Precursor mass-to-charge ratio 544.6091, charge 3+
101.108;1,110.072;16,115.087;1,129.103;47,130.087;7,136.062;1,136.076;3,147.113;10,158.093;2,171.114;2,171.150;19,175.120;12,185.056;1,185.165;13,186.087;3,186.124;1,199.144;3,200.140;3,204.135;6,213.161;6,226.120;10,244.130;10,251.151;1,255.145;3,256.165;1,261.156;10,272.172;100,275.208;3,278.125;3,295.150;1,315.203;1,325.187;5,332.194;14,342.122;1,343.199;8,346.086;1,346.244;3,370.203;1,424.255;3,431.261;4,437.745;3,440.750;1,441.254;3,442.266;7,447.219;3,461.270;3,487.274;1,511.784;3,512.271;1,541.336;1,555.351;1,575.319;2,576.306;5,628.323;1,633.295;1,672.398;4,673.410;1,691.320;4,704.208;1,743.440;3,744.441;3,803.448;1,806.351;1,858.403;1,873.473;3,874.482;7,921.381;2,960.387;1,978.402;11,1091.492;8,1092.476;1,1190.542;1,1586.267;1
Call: VVDKVIGDDDDDAKK
Confidence in the match: confident
Other contenders: none in contention
Modified residues: none | Mass error: +0.3 ppm | Bond coverage: 12 of 14 | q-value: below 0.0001 | Source protein: DUF7721 domain-containing protein (NCU00903, Q7SCV3) | Position in protein: 114-128 | Neutral mass: 1630.805 Da | Stretches of unproven order: D3-K4
Fragment annotation: y1 = 147.113, y2 = 275.208, y3 = 346.244, y4 = 461.270, y5 = 576.306, y6 = 691.320, y7 = 806.351, y8 = 921.381, y9 = 978.402, y10 = 1091.492, y11 = 1190.542, b2 = 199.144, b4 = 442.266, b5 = 541.336, y1-H2O = 129.103, y1-NH3 = 130.087, y9-H2O = 960.387, b4-H2O = 424.255, a2 = 171.150, int VDK = 343.199, int DDD = 346.086, Imm-K = 101.108

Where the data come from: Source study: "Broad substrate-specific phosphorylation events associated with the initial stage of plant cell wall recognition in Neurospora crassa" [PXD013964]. Source organism: Neurospora crassa. Sample conditions: strain: FGSC 2489; genotype: wild type; medium: Vogel's salts, pre-grown on 2% sucrose; treatment: D-xylose; dose: 2 mM; time: 2 minute. Enzymatic digestion was performed using trypsin. Acquisition was done on Q Exactive.